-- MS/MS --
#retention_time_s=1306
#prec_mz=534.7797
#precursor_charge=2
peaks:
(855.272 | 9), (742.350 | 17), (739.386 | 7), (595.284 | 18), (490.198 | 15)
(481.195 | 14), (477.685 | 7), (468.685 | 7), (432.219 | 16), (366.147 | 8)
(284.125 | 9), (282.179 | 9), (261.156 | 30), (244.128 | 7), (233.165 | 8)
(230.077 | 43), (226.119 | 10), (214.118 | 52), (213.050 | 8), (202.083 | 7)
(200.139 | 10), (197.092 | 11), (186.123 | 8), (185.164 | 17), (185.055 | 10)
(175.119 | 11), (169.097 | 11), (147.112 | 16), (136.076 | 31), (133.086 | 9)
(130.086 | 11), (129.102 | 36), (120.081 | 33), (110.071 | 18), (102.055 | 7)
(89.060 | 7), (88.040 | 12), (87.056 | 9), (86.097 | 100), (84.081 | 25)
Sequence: VNIFYGNNK (prob. 99%)
Mods: none | Molecular formula: C49H73N13O14 | Theoretical neutral mass: 1067.5400 Da | Share of listed intensity explained: 61% | Protein: glutamate--tRNA ligase (PF3D7_1349200, Q8IDK7) | Protein positions: 7-15 | Species: Plasmodium falciparum | Order not shown by the fragments: V1-N2, G6-N7
Marked peaks: 84.081 = Imm-K-NH3, 86.097 = Imm-L/I, 87.056 = Imm-N, 120.081 = Imm-F, 129.102 = y1-H2O, 130.086 = y1-NH3, 136.076 = Imm-Y, 147.112 = y1, 186.123 = a2, 197.092 = b2-NH3, 214.118 = b2, 244.128 = y2-NH3, 261.156 = y2, 432.219 = y4, 595.284 = y5, 742.350 = y6

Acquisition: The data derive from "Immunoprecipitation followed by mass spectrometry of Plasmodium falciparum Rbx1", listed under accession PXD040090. This one is from Plasmodium falciparum 3D7. Sample details: genotype: episomal PfRbx1-myc expression; treatment: Myc-Trap immunoprecipitation; extract: anti-Myc immunoprecipitate eluate. Cleaved with trypsin. For these measurements the instrument was Q Exactive HF and fragmentation was done by HCD.